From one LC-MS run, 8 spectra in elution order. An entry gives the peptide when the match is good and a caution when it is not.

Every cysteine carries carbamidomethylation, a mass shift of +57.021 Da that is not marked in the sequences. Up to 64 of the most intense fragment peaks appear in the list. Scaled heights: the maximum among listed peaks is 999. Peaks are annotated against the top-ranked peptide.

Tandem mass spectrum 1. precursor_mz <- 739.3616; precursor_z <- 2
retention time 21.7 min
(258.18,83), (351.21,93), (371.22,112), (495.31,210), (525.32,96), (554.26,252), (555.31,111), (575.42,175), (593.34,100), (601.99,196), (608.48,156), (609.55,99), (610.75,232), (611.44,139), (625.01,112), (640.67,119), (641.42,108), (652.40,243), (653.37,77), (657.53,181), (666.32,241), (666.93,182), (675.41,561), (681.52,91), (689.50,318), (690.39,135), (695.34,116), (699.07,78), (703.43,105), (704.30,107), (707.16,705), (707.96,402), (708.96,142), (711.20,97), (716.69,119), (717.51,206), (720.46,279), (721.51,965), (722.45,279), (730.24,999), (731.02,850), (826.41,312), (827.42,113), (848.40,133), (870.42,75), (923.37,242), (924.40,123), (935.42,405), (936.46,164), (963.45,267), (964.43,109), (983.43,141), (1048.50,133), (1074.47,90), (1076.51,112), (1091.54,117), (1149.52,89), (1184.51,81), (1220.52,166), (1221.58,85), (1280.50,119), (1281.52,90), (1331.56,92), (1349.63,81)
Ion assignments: {"258.18": "b(2)", "351.21": "y(3)", "495.31": "y(5)", "608.48": "y(6)", "610.75": "y(11)^2", "652.40": "b(5)", "653.37": "b(5)+i", "666.32": "b(12)^2 or y(12)-H2O^2", "675.41": "y(12)^2", "730.24": "parent-H2O^2", "826.41": "y(8)", "827.42": "y(8)+i", "870.42": "b(7)", "963.45": "y(9)", "964.43": "y(9)+i", "983.43": "b(8)", "1074.47": "y(10)-NH3", "1091.54": "y(10)", "1184.51": "b(11)", "1220.52": "y(11)", "1221.58": "y(11)+i", "1331.56": "b(12)", "1349.63": "y(12)"}
Possible identities:
- KEEQHSMLGSGFK: firm
Error: +3.7 ppm | Matched intensity: 35% | Backbone bonds with an ion: 10 of 12 | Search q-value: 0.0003

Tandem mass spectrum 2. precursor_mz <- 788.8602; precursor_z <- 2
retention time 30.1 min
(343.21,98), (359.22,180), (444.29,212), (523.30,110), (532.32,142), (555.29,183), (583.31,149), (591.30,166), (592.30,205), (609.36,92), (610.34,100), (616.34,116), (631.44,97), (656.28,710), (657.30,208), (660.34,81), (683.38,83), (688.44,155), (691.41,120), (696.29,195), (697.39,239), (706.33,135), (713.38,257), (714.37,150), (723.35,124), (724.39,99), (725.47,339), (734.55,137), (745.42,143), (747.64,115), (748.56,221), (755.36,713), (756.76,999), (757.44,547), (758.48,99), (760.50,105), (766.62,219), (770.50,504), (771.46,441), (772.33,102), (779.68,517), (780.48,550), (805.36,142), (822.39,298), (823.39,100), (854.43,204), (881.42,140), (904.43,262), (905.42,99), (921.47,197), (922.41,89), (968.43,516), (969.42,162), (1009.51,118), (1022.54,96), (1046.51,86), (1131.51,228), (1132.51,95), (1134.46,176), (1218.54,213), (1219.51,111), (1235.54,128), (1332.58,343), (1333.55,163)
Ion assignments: {"359.22": "b(3)", "555.29": "y(4)", "591.30": "b(5)-H2O", "592.30": "b(5)-NH3", "609.36": "b(5)", "656.28": "y(5)", "657.30": "y(5)+i", "706.33": "b(6)-NH3", "723.35": "b(6)", "755.36": "y(6)", "779.68": "parent-H2O^2", "805.36": "b(7)-NH3", "822.39": "b(7)", "823.39": "b(7)+i", "854.43": "y(7)", "904.43": "b(8)-NH3", "905.42": "b(8)-NH3+i", "921.47": "b(8)", "922.41": "b(8)+i", "968.43": "y(8)", "969.42": "y(8)+i", "1022.54": "b(9)", "1131.51": "y(9)", "1132.51": "y(9)+i", "1218.54": "y(10)", "1219.51": "y(10)+i", "1332.58": "y(11)", "1333.55": "y(11)+i"}
Possible identities:
- PFNSYNVVTCTM[+15.9949]K: firm
Error: -0.2 ppm | Matched intensity: 46% | Backbone bonds with an ion: 8 of 12 | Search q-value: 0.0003

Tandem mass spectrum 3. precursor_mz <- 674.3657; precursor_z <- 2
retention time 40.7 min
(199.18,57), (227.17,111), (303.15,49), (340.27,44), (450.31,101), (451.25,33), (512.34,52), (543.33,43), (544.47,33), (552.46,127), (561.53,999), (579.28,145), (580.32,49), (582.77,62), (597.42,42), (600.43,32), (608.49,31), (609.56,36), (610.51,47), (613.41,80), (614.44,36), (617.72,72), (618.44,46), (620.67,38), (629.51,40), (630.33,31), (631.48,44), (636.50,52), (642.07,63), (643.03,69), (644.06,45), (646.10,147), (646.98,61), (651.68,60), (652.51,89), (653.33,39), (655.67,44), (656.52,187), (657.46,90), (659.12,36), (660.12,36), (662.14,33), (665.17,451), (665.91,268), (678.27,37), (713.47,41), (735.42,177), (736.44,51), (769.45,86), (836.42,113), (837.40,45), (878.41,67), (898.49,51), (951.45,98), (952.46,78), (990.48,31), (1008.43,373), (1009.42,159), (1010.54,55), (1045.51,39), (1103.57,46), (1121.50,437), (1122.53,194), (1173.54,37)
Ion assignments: {"199.18": "a(2)", "227.17": "b(2)", "303.15": "y(3)", "340.27": "b(3)", "450.31": "y(4)", "451.25": "y(4)+i", "512.34": "b(5)", "552.46": "y(11)-H2O^2", "561.53": "y(11)^2", "579.28": "y(5)", "580.32": "y(5)+i", "613.41": "b(6)", "614.44": "b(6)+i", "652.51": "b(7)-H2O", "653.33": "b(7)-H2O+i", "665.17": "parent-H2O^2", "678.27": "y(6)", "735.42": "y(7)", "736.44": "y(7)+i", "769.45": "b(8)", "836.42": "y(8)", "837.40": "y(8)+i", "898.49": "b(9)", "951.45": "y(9)", "990.48": "y(10)-H2O", "1008.43": "y(10)", "1009.42": "y(10)+i", "1045.51": "b(10)", "1103.57": "y(11)-H2O", "1121.50": "y(11)", "1122.53": "y(11)+i", "1173.54": "b(12)"}
Possible identities:
- IIIGDTGVEFGAR: firm
Error: -1.9 ppm | Matched intensity: 69% | Backbone bonds with an ion: 10 of 12 | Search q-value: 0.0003

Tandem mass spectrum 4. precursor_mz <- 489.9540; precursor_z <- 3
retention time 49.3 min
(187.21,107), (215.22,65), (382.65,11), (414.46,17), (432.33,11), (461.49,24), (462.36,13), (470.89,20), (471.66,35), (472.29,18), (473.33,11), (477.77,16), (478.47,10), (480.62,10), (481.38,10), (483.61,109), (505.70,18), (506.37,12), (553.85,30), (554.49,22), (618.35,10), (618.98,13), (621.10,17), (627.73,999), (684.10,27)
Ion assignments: {"187.21": "a(2)", "215.22": "b(2)", "483.61": "b(8)^2", "553.85": "y(9)^2", "627.73": "y(10)^2", "684.10": "y(11)^2"}
Possible identities:
- TLFSIKEFILEK: fair

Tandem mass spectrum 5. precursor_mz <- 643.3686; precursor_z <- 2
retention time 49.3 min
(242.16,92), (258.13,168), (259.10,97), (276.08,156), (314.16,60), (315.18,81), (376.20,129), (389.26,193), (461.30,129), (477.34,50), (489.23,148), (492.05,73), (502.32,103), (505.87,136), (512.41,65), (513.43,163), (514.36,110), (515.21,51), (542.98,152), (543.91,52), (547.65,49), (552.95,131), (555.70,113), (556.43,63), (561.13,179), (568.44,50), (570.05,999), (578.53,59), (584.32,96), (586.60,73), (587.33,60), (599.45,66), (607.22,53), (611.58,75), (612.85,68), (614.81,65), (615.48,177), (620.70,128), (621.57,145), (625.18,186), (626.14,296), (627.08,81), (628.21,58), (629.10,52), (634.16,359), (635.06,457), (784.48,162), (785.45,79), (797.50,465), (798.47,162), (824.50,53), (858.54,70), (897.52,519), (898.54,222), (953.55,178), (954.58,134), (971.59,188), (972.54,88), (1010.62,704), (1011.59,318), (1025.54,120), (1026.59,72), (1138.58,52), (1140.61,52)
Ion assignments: {"258.13": "y(2)-H2O", "276.08": "y(2)", "315.18": "b(2)", "389.26": "y(3)", "477.34": "y(8)-H2O^2", "502.32": "y(4)", "505.87": "b(8)^2", "556.43": "a(4)", "570.05": "b(9)^2", "584.32": "b(4)", "615.48": "y(5)", "634.16": "parent-H2O^2", "784.48": "b(6)", "785.45": "b(6)+i", "858.54": "y(7)", "897.52": "b(7)", "898.54": "b(7)+i", "953.55": "y(8)-H2O", "971.59": "y(8)", "972.54": "y(8)+i", "1010.62": "b(8)", "1011.59": "b(8)+i", "1138.58": "b(9)"}
Possible identities:
- WQLRSLLLQE: firm
Error: +2.8 ppm | Matched intensity: 52% | Backbone bonds with an ion: 8 of 9 | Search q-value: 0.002

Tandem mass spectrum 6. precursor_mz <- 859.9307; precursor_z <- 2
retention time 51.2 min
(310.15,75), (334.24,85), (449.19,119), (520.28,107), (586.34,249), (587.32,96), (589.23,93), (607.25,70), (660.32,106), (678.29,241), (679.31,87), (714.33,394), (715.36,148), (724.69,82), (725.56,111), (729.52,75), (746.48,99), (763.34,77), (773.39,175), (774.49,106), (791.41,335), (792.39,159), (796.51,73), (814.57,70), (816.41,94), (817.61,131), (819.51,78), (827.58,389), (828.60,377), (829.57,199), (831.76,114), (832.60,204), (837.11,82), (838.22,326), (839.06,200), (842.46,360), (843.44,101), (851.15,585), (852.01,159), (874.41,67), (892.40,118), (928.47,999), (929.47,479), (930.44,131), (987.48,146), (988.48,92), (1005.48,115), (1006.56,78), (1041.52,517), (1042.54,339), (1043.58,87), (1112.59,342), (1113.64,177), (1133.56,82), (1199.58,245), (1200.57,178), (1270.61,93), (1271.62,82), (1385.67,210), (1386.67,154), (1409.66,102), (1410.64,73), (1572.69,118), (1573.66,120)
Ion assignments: {"310.15": "y(2)", "334.24": "b(2)", "449.19": "b(3)", "520.28": "b(4)", "586.34": "y(4)", "587.32": "y(4)+i", "589.23": "b(5)-H2O", "607.25": "b(5)", "660.32": "b(6)-H2O", "678.29": "b(6)", "679.31": "b(6)+i", "714.33": "y(5)", "715.36": "y(5)+i", "763.34": "a(7)", "773.39": "b(7)-H2O", "774.49": "b(7)-H2O+i", "791.41": "b(7)", "792.39": "b(7)+i", "827.58": "y(6)", "851.15": "parent-H2O^2", "874.41": "b(8)-H2O", "892.40": "b(8)", "928.47": "y(7)", "929.47": "y(7)+i", "987.48": "b(9)-H2O", "988.48": "b(9)-H2O+i", "1005.48": "b(9)", "1006.56": "b(9)+i", "1041.52": "y(8)", "1042.54": "y(8)+i", "1112.59": "y(9)", "1113.64": "y(9)+i", "1133.56": "b(10)", "1199.58": "y(10)", "1200.57": "y(10)+i", "1270.61": "y(11)", "1271.62": "y(11)+i", "1385.67": "y(12)", "1386.67": "y(12)+i", "1409.66": "b(12)", "1410.64": "b(12)+i", "1572.69": "b(13)", "1573.66": "b(13)+i"}
Possible identities:
- FWDASAITLQM[+31.9898]LYK: good
Error: +4.8 ppm | Matched intensity: 73% | Backbone bonds with an ion: 11 of 13 | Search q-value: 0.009

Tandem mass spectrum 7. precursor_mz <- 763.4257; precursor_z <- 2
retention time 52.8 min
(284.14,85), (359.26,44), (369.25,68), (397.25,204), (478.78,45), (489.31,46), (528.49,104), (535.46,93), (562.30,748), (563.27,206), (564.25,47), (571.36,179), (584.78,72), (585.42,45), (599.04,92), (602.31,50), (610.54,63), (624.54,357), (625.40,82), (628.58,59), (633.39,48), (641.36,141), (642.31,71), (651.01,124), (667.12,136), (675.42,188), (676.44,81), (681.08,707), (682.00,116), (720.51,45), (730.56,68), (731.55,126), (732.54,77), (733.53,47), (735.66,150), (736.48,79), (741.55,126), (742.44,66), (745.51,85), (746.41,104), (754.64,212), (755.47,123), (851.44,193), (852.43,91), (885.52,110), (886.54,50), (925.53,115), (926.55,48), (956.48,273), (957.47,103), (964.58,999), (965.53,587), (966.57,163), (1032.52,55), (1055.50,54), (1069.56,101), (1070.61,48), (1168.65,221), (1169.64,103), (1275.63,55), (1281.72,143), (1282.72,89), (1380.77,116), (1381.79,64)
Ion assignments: {"562.30": "y(5)", "563.27": "y(5)+i", "624.54": "b(11)^2", "641.36": "b(5)", "642.31": "b(5)+i", "675.42": "y(6)", "676.44": "y(6)+i", "681.08": "b(12)^2", "720.51": "b(6)-H2O", "754.64": "parent-H2O^2", "851.44": "b(7)", "852.43": "b(7)+i", "885.52": "y(8)", "886.54": "y(8)+i", "964.58": "b(8)", "965.53": "b(8)+i", "1032.52": "y(9)", "1275.63": "y(11)"}
Possible identities:
- HLKDFPILPGEIF: firm
Error: +1.8 ppm | Matched intensity: 52% | Backbone bonds with an ion: 7 of 12 | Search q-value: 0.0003

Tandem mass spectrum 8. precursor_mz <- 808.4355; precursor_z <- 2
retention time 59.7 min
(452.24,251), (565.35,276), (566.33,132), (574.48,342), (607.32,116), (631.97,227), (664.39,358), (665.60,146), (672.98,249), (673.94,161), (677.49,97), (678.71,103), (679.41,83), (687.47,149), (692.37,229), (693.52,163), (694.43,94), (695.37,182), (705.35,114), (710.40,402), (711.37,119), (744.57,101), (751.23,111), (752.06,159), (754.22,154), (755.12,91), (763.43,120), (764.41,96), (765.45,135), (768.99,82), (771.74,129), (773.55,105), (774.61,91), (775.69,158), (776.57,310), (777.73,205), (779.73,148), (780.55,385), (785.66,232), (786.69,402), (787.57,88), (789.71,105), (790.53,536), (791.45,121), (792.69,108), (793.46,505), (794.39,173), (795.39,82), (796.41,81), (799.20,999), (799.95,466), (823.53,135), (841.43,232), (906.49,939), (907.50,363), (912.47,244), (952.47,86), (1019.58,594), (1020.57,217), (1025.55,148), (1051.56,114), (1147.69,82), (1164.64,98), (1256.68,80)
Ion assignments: {"452.24": "y(4)", "565.35": "y(5)", "566.33": "y(5)+i", "574.48": "y(10)^2", "631.97": "y(11)^2", "664.39": "y(6)", "687.47": "y(12)^2", "692.37": "b(6)-H2O", "710.40": "b(6)", "711.37": "b(6)+i", "793.46": "y(7)", "794.39": "y(7)+i", "799.20": "parent-H2O^2", "823.53": "b(7)", "906.49": "y(8)", "907.50": "y(8)+i", "952.47": "b(8)", "1019.58": "y(9)", "1020.57": "y(9)+i", "1051.56": "b(9)", "1147.69": "y(10)", "1164.64": "b(10)"}
Possible identities:
- EIE[-18.0106]DKILEVLSMSK: fair
- EIED[-18.0106]KILEVLSMSK: speculative
- E[-18.0106]IEDKILEVLSMSK: speculative
The doubt is over which residue is modified.

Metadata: Recorded for this sample: run type: standard; material: synthetic tryptic peptide pool. The mass spectrometer used was Orbitrap Fusion ETD, with CID as the fragmentation method. Fragments were measured at unit resolution, so match them within 0.5 m/z. Origin: chemical peptide synthesis.